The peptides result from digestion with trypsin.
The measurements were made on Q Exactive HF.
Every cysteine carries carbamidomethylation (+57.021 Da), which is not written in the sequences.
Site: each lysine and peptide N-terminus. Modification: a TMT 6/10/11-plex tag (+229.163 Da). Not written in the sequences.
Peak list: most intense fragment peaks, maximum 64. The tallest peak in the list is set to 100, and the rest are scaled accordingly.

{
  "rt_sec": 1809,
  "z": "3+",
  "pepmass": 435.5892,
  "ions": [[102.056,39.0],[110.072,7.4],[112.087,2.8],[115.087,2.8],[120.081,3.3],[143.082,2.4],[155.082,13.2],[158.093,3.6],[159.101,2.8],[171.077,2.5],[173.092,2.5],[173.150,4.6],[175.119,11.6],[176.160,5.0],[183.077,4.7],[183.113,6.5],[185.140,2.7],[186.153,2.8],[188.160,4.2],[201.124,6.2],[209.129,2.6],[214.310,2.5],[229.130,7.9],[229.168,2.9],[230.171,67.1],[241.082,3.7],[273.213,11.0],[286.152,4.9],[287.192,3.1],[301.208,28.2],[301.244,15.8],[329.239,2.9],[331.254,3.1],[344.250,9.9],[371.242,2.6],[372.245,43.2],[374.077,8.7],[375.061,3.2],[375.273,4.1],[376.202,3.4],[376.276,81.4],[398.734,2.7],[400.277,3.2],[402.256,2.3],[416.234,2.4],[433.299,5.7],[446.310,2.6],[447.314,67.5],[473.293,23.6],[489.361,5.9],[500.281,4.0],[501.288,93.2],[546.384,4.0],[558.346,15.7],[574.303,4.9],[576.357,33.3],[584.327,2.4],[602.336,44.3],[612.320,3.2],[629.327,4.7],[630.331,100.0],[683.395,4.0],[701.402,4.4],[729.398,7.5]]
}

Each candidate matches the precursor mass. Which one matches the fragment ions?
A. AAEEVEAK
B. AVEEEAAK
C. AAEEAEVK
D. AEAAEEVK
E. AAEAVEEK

A = AAEEVEAK. Series b and y, matched ions: 8 for A, 4 for B, 5 for C, 3 for D and 4 for E.

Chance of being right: 0.99
Peak annotations: imm. E at 102.056, whole tag at 230.171, a(1) at 273.213, b(1) at 301.208, a(2) at 344.250, b(2) at 372.245, y(1) at 376.276, y(2) at 447.314, a(3) at 473.293, b(3) at 501.288, y(3)-H2O at 558.346, y(3) at 576.357, a(4) at 602.336, b(4)-H2O at 612.320, b(4) at 630.331, a(5) at 701.402, b(5) at 729.398